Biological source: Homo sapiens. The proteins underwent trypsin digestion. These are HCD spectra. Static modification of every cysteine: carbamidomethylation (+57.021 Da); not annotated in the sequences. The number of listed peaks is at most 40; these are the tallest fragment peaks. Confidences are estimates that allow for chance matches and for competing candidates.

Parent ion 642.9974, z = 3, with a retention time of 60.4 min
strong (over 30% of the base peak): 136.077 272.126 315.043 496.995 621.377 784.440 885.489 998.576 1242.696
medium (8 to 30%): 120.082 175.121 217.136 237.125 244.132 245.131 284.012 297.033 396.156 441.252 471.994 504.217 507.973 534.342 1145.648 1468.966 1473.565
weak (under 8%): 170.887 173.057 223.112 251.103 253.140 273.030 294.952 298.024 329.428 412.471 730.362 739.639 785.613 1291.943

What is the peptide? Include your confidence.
{"DGVYSYPFITYSFVLR": "firm"}

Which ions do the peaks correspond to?
ion	m/z
y1 +R	175.12
y4 +FVL	534.34
y5 +S	621.38
y6 +Y	784.44
y7 +T	885.49
y8 +I	998.58
y9 +F	1145.65
y10 +P	1242.70
b2 +DG	173.06
b3 +V	272.13
b5-H2O	504.22
a3	244.13
int PF-CO	217.14
int PF	245.13
int YS	251.10
Imm-F	120.08
Imm-Y	136.08

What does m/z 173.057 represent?
m/z 173.057 is due to b2, that is, the first 2 residues (DG), charge 1+.